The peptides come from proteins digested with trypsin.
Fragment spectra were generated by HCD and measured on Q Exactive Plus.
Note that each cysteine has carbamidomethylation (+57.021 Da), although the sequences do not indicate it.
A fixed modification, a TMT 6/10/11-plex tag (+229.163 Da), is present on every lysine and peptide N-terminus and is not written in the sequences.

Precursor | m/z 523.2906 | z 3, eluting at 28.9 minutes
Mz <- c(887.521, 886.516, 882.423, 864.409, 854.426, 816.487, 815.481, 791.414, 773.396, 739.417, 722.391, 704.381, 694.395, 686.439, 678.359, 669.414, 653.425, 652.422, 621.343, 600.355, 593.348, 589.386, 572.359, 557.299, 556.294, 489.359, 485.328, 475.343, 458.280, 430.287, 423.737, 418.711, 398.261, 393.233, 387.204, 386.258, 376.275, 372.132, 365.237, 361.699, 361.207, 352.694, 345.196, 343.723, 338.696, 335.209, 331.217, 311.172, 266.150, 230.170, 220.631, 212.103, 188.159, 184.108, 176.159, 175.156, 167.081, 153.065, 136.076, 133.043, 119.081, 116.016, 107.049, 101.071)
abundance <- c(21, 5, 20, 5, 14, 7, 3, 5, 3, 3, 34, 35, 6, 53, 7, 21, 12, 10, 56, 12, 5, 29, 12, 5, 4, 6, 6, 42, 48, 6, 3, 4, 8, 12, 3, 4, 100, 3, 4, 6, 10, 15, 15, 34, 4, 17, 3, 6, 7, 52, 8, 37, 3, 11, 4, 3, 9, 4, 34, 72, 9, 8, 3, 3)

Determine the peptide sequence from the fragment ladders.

The precursor is at m/z 523.2906, its charge is 3+, and its neutral mass is 1566.850 Da.

In the y series, reading runs from the C-terminus and begins at water plus a proton (19.018):
y1 376.275: +357.257 = K(+229.16)
y2 475.343: +99.068 = V
y3 589.386: +114.043 = N
y4 686.439: +97.053 = P
From the last y ion up to MH+: 881.42 = a gap (residues unknown)

Reading from the N-terminal end, the b series starts at a proton (1.007):
b1 345.196: +344.189 = D with the terminal +229.16
b2 458.280: +113.084 = L/I
b3 621.343: +163.063 = Y
b4 722.391: +101.048 = T
b5 882.423: +160.032 = C(+57.02)

The peptide DLYTCPNVK is the match, with a theoretical mass of 1566.848 Da. Note that the steps do not separate L from I.

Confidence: 99%
Peak annotations: 133.043 imm(C(cam)), 136.076 imm(Y), 184.108 internal-PN-CO, 212.103 internal-PN, 230.170 intact tag, 311.172 internal-PNV, 335.209 y4-NH3++, 343.723 y4++, 345.196 b1, 372.132 internal-CPN, 376.275 y1, 423.737 y5++, 430.287 a2, 458.280 b2, 475.343 y2, 572.359 y3-NH3, 589.386 y3, 593.348 a3, 621.343 b3, 669.414 y4-NH3, 686.439 y4, 694.395 a4, 704.381 b4-H2O, 722.391 b4, 854.426 a5, 864.409 b5-H2O, 882.423 b5